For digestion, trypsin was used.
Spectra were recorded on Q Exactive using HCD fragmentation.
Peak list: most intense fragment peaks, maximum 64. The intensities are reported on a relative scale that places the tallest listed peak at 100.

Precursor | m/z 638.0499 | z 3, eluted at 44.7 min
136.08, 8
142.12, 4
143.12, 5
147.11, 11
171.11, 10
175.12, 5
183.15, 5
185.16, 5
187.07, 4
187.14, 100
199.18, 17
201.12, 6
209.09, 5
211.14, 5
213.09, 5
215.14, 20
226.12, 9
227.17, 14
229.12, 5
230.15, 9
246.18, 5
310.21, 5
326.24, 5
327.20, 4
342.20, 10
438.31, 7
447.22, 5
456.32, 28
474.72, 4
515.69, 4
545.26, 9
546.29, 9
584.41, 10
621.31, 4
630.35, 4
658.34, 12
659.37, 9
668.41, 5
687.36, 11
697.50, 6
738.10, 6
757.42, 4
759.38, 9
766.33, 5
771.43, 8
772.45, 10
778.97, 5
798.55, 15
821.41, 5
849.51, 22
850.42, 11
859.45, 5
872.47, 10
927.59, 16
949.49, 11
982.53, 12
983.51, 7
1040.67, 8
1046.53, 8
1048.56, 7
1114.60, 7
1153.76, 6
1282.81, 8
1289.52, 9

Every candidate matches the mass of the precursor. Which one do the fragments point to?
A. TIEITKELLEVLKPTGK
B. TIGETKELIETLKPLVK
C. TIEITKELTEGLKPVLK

B; TIGETKELIETLKPLVK.

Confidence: almost certain, 99%
Peak assignments: {"int. IG-CO": 143.12, "y1": 147.11, "int. IG": 171.11, "int. PL-CO": 183.15, "int. GE": 187.07, "a2": 187.14, "int. LI-CO": 199.18, "int. PL": 211.14, "b2": 215.14, "int. LI": 227.17, "int. TK": 230.15, "y2": 246.18, "int. PLV": 310.21, "y4-H2O": 438.31, "y4": 456.32, "y5": 584.41, "b6": 630.35, "y6": 697.50, "b7": 759.38, "y7": 798.55, "y15++": 849.51, "b8": 872.47, "y8": 927.59, "y9": 1040.67, "b10": 1114.60, "y10": 1153.76, "y11": 1282.81}